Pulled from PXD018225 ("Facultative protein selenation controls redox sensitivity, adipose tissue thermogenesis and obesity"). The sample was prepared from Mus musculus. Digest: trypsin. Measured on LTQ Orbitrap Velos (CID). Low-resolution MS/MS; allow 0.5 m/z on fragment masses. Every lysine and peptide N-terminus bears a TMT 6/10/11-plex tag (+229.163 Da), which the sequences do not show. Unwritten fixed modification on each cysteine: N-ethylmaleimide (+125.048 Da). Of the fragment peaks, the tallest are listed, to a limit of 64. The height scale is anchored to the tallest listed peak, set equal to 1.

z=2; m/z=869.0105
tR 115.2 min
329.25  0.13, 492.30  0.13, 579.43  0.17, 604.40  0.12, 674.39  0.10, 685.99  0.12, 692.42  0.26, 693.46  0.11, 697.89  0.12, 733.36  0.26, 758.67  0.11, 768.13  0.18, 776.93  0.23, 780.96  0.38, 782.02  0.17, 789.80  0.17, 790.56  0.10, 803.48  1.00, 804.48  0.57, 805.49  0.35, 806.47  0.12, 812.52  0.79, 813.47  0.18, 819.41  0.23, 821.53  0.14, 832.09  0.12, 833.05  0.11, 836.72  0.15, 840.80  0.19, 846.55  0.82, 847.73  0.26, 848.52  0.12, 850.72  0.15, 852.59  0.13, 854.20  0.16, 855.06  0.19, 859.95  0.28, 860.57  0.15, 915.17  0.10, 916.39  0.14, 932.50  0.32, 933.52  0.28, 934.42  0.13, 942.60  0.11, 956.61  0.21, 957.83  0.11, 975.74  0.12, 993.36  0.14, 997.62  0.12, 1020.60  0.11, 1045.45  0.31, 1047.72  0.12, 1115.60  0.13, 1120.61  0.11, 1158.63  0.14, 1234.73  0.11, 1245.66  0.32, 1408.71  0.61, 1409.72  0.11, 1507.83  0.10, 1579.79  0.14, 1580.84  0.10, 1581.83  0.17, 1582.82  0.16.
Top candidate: VYSLIQSLTSQIR
Est. probability: 0.99
Alternative assignments: none close
Modifications: only the fixed ones; Chemical formula: C75[13C]4H134N19[15N]O23; Monoisotopic mass: 1736.0035 Da; Precursor error: +1.7 ppm; Explained intensity: 30%; Precursor neutral mass: 1736.006 Da; Order taken from the database: S10-R13
What each peak is:
329.25,b1
492.30,b2
579.43,b3
604.40,y5
674.39,b4-H2O
692.42,b4
693.46,b4+i
804.48,y7
859.95,precursor-H2O²⁺
932.50,y8
1020.60,b7
1045.45,y9
1115.60,b8-H2O
1158.63,y10
1234.73,b9
1245.66,y11
1408.71,y12
1409.72,y12+i